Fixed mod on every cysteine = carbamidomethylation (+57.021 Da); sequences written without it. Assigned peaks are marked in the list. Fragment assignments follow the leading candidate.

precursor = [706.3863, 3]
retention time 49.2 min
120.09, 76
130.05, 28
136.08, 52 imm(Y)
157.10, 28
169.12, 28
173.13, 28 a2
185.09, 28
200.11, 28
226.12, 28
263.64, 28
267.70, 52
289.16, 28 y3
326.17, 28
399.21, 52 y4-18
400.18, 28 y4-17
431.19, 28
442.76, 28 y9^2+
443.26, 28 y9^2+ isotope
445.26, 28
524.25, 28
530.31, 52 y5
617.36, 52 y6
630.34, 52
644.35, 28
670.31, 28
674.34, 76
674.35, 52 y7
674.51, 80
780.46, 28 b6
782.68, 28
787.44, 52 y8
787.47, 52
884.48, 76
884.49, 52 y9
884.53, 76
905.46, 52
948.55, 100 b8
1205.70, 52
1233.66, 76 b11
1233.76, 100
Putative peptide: VTFYRLPAVGEPLGSLQGGR (confidence 90%)
Calculated mass: 2116.1429 Da
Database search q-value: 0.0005

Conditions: Organism: Vitis vinifera. Experimental condition: material: leaf apoplastic fluid; extract: apoplastic proteins, methanol/ammonium acetate precipitated, in-gel trypsin digest. Proteolytic enzyme: trypsin. For these measurements the instrument was TripleTOF 6600.